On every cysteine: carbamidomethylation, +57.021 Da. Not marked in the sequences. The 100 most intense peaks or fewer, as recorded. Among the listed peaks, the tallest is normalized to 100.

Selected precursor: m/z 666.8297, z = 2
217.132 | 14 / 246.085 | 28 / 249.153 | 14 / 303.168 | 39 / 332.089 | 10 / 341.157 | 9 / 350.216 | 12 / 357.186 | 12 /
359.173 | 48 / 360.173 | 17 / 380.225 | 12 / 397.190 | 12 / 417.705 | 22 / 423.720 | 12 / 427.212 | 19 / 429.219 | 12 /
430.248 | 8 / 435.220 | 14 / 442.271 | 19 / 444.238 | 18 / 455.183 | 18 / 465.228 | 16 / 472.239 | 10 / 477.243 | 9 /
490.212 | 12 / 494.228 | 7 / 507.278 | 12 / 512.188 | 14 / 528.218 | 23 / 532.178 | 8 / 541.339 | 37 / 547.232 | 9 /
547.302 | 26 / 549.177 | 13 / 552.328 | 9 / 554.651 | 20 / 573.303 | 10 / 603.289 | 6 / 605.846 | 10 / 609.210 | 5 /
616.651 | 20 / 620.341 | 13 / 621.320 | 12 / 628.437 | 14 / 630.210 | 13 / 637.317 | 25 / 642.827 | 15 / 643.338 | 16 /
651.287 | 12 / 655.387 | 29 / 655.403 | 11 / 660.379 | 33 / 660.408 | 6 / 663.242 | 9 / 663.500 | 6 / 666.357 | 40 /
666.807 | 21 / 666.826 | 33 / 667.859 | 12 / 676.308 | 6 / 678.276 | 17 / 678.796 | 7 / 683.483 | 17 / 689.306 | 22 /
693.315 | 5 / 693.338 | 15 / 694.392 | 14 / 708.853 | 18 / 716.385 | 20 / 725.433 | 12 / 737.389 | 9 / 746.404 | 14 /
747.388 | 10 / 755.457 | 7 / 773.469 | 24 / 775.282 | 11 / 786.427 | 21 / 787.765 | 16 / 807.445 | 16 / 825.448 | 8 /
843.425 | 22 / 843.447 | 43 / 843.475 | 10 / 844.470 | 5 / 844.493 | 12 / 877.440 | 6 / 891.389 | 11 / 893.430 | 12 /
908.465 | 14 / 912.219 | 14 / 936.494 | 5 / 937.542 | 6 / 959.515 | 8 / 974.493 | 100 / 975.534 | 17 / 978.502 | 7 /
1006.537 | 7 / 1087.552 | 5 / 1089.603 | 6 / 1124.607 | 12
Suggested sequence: MNLMGMNVGPLR
Probability: 99%
Not ruled out: none close
Molecular formula: C55H97N17O15S3
Calculated mass: 1331.6512 Da
Mass error: -4.8 ppm
Matched intensity: 29%
Backbone bonds with an ion: 7 of 11
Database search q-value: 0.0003
Termini: one end was not made by the enzyme
Residues whose order the peaks leave open: M1-N2, G9-R12
Labelled peaks: 974.493 (y9); 359.173 (b3); 843.447 (y8); 541.339 (y5); 666.826 (p++); 655.387 (y6); 246.085 (b2); 786.427 (y7); 442.271 (y4); 360.173 (b3 M+1); 678.276 (b6); 490.212 (b4); 775.282 (b7-NH3); 891.389 (b8); 341.157 (b3-H2O); 547.232 (b5); 1087.552 (y10)

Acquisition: Proteins were digested with trypsin.